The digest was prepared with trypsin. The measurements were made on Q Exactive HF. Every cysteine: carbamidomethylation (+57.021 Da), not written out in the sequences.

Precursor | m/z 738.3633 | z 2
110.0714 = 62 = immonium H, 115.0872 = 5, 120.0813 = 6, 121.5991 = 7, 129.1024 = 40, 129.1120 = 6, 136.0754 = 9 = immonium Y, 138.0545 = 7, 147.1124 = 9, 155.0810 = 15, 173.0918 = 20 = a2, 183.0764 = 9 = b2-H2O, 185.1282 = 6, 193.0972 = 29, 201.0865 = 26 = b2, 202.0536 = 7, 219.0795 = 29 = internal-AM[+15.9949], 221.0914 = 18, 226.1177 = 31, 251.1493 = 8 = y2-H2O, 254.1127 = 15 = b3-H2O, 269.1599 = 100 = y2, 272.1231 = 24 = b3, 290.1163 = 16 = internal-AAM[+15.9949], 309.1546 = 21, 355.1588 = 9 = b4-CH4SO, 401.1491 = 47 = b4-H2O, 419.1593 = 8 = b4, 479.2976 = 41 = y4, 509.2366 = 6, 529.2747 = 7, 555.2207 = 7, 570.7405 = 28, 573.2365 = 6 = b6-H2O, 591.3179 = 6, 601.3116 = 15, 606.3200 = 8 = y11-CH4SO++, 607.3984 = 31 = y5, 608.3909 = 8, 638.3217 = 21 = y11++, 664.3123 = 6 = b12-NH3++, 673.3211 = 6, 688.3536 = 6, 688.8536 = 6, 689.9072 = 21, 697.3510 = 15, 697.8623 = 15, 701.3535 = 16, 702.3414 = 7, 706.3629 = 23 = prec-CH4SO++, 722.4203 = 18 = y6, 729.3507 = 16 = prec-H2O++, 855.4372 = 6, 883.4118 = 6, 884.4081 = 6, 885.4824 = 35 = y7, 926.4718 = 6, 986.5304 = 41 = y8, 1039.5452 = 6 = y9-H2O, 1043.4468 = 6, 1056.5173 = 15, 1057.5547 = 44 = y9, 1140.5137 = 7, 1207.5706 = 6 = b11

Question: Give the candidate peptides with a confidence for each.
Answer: EAAM[+15.9949]ATYDKPIHI
Confidence: 0.99
Competing matches: none close

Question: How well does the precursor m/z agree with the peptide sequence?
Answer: That is an error of -0.4 ppm, since the calculated m/z is 738.3636.